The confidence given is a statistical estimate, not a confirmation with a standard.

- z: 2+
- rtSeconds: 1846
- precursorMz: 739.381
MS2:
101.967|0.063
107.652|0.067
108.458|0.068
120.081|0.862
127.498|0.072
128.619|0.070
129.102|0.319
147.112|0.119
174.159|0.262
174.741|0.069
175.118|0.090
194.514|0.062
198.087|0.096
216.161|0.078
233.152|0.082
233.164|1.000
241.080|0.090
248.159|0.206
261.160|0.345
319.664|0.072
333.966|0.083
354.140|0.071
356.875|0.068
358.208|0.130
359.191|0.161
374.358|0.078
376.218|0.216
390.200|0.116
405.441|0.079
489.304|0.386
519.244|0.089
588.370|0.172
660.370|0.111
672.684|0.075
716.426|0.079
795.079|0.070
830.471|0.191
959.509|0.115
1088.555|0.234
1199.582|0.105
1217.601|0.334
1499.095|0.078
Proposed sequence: FLEQ(+0.98)Q(+0.98)NQVLQTK, probability 98%
Modified residues: deamidation on Q4 and deamidation on Q5
Molecular formula: C65H104N16O23
Explained intensity: 73%
Bond coverage: 10 of 11
Observed mass: 1476.747 Da
What each peak is:
ion	m/z
y1	147.112
y2	248.159
y3	376.218
y4	489.304
y5	588.370
y6	716.426
y7	830.471
y8	959.509
y9	1088.555
y10	1217.601
b2	261.160
b3	390.200
b4	519.244
y1-H2O	129.102
y3-H2O	358.208
y3-NH3	359.191
y10-H2O	1199.582
a2	233.164
F immonium	120.081

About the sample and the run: Taxonomy: Homo sapiens. Conditions of this sample: material: ancient dental calculus. Proteolytic enzyme: trypsin.